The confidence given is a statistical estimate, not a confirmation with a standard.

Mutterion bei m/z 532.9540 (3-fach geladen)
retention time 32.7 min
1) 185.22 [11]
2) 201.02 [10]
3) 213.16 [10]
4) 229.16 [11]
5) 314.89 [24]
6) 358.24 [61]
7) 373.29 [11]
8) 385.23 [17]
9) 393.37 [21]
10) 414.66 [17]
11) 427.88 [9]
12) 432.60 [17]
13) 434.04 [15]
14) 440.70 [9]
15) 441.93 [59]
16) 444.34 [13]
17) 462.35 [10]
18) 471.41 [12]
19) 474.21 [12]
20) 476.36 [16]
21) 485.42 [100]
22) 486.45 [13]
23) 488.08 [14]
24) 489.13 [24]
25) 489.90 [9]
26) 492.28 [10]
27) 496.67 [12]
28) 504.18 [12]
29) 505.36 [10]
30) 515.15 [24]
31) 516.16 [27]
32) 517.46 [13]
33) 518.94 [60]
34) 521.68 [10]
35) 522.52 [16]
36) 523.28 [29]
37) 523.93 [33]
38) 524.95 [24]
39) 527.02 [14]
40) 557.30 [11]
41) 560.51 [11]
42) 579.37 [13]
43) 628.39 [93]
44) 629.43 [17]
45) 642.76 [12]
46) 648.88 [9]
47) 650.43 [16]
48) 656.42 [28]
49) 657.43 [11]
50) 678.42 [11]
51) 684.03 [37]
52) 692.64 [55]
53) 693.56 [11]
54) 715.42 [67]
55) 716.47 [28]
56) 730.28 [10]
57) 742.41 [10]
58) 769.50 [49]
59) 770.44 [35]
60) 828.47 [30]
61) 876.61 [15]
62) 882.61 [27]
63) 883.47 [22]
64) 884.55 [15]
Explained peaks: 628.39 is y6, 314.89 is y6++, 715.42 is y7, 358.24 is y7++, 828.47 is y8, 471.41 is y9++, 692.64 is y13++, 213.16 is b2, 656.42 is b6, 769.50 is b7, 385.23 is b7++, 882.61 is b8, 441.93 is b8++, 485.42 is b9++, 185.22 is a2, 527.02 is precursor-H2O+++, 629.43 is y6 iso1, 657.43 is b6 iso1, 716.47 is y7 iso1
Best hit: VIDEQALISPTPGEK
Probability correct: 0.90
Calculated monoisotopic mass: 1595.8407 Da
Error: -0.3 ppm
Explained intensity: 49%
Source protein: Uncharacterized protein (Tb07.28B13.550, Q57WG6)
Species: Trypanosoma brucei
Precursor neutral mass: 1595.840 Da

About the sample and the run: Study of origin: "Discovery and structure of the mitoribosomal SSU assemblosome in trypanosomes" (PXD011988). Material from Trypanosoma brucei brucei TREU927 was analysed. Proteolytic enzyme: trypsin. Acquisition was done on LTQ Orbitrap Elite. Low-resolution MS/MS; allow 0.5 m/z on fragment masses.